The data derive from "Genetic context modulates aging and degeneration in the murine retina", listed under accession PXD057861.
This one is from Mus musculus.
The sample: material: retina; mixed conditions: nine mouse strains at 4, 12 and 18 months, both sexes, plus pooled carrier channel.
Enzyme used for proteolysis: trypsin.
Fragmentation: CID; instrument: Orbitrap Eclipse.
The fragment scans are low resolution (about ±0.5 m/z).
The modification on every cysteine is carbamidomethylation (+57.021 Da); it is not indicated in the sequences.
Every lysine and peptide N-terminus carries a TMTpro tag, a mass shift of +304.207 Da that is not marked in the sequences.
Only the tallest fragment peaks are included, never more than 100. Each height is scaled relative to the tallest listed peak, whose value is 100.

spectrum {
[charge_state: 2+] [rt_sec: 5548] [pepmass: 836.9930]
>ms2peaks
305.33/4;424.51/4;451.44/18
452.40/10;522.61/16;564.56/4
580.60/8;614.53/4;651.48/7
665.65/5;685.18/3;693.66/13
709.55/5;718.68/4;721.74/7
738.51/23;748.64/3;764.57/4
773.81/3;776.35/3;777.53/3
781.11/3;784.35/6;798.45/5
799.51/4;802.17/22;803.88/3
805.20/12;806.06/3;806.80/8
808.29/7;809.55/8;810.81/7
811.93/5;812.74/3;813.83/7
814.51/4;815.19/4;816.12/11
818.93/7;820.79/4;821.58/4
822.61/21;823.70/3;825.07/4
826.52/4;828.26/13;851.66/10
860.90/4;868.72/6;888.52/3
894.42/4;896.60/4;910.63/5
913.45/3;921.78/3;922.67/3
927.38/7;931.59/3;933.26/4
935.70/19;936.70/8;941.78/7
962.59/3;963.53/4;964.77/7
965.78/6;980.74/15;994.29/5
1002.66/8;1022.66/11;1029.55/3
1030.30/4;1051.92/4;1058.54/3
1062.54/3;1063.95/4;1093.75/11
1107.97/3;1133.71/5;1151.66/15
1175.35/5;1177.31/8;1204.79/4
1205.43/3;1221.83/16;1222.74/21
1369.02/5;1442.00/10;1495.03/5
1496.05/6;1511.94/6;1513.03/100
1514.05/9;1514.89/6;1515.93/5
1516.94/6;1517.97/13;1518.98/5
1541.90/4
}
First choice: FQLELSEAK - 99%
Chemical formula: C64[13C]14H127N13[15N]4O22; Precursor error: +1.3 ppm; Explained intensity: 34%; Bonds covered: 8 of 8; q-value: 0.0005; From protein: Myosin, heavy chain 15 (Myh15, E9Q264); Protein positions: 1552-1560; Protein's organism: Mus musculus
Assigned peaks:
  451.44 y1+
  452.40 b1+
  522.61 y2+
  580.60 b2+
  651.48 y3+
  693.66 b3+
  738.51 y4+
  822.61 b4+
  823.70 b4+ iso1
  828.26 precursor-H2O++
  851.66 y5+
  935.70 b5+
  936.70 b5+ iso1
  962.59 y6-H2O+
  980.74 y6+
  1022.66 b6+
  1093.75 y7+
  1133.71 b7-H2O+
  1151.66 b7+
  1221.83 y8+
  1222.74 b8+